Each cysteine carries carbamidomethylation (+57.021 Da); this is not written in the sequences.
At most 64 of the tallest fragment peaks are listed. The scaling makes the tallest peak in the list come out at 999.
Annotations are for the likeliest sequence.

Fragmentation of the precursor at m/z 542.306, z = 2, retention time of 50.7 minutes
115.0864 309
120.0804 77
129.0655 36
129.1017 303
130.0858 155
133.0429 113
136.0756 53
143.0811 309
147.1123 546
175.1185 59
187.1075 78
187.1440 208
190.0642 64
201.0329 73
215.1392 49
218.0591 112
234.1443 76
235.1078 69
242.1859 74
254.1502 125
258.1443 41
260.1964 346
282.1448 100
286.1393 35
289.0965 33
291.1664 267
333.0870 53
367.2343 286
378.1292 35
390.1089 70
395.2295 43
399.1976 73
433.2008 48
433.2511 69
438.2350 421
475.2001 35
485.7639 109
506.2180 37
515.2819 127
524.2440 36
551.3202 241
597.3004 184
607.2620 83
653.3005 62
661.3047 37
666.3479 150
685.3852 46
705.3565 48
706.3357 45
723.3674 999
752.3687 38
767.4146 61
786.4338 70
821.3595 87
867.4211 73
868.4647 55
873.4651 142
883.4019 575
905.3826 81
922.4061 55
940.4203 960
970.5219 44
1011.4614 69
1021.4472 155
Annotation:
147.1123  y1 +K
515.2819  y5
258.1443  y5 2+
685.3852  y7 +GI
786.4338  y8 +T
873.4651  y9 +S
970.5219  y10 +P
485.7639  y10 2+
129.1017  y1-H2O
130.0858  y1-NH3
438.2350  b5-H2O
551.3202  b6-H2O
286.1393  int PST
Top hit: IPSTGIPEAAK 99%
Calculated mass: 1082.5972 Da
Measured neutral mass: 1082.597 Da
Residues the ladder does not order: G5-I6, P7-A10
Further peaks fit a co-eluting peptide: AAGCGDIFGSK [z=2] - b2 143.0811, y2 234.1443, y3 291.1664, y6 666.3479, y7 723.3674, y8 883.4019, y9 940.4203, y10 1011.4614

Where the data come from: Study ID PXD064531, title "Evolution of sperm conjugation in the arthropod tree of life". Experimental condition: organism: Cuerna striata; material: spermatostyles (pooled from several males); extract: SDS-PAGE gel slice, in-gel tryptic digest; fraction: gel slice 2. Digestion: trypsin. Instrument: Orbitrap Fusion Lumos.